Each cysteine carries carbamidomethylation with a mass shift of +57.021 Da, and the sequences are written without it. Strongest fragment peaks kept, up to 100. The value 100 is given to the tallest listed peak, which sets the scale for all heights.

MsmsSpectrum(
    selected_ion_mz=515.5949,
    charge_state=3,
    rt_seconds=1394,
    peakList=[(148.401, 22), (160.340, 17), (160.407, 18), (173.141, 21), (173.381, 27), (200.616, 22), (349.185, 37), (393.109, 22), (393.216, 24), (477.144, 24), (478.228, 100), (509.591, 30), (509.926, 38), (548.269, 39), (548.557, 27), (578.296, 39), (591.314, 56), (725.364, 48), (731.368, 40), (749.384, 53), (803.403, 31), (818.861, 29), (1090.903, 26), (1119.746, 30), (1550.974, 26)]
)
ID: KYTGGAFAGTIESSR - very high, 99%
Modifications: none | Molecular formula: C67H105N19O23 | Theoretical neutral mass: 1543.7631 Da | Mass error: -0.1 ppm | Intensity explained: 55% | Bond coverage: 7 of 14 | Source protein: Pyridoxamine 5'-phosphate oxidase (FEAC_01970, A0A0D8FYC2) | Residues: 100-114 | Species: Ferrimicrobium acidiphilum | Stretches of unproven order: K1-T3, G4-A6, G9-T10, S13-R15
What each peak is: 349.19 -> y3; 393.22 -> b3; 478.23 -> y4; 509.59 -> precursor-H2O^3; 509.93 -> precursor-NH3^3; 578.30 -> b6; 591.31 -> y5; 725.36 -> b7; 731.37 -> y7-H2O; 749.38 -> y7

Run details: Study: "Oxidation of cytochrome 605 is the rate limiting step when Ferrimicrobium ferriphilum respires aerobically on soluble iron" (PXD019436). Taxonomy: Ferrimicrobium acidiphilum DSM 19497. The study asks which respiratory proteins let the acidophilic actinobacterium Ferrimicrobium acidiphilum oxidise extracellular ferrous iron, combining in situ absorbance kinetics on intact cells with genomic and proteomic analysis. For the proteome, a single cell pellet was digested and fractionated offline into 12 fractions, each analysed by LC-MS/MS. Proteolysis was carried out with trypsin. For these measurements the instrument was Orbitrap Fusion and fragmentation was done by HCD.